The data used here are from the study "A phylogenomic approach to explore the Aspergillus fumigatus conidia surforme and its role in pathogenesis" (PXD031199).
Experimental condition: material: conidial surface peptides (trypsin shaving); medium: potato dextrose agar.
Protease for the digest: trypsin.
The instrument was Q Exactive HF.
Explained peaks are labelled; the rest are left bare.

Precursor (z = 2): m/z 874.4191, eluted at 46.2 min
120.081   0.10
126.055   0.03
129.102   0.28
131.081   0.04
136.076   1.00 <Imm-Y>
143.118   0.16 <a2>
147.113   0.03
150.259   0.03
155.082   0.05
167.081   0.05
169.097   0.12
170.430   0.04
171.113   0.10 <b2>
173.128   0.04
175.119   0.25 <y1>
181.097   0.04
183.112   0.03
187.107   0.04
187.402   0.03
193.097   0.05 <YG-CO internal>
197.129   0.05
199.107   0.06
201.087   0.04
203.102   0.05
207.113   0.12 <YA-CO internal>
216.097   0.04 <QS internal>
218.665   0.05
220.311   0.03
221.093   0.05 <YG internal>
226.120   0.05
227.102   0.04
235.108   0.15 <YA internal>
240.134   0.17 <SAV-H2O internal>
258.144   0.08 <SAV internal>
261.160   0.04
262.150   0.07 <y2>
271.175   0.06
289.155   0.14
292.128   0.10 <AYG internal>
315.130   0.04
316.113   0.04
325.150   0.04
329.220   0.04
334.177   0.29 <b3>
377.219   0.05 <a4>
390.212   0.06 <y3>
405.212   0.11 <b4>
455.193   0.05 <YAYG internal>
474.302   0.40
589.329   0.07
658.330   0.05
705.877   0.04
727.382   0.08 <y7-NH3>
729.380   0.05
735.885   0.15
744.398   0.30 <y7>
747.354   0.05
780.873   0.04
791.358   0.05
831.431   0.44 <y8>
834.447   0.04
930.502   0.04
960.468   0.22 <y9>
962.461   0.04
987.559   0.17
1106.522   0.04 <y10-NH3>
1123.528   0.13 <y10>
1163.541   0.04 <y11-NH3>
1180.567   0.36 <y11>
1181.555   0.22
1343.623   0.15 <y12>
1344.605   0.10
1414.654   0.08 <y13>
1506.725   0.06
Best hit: GIYAYGYESPSAVQSR
Confidence in the match: 99%
Not ruled out: none found
Modifications: none; Chemical formula: C78H114N20O26; Precursor error: +1.3 ppm; Precursor neutral mass: 1746.824 Da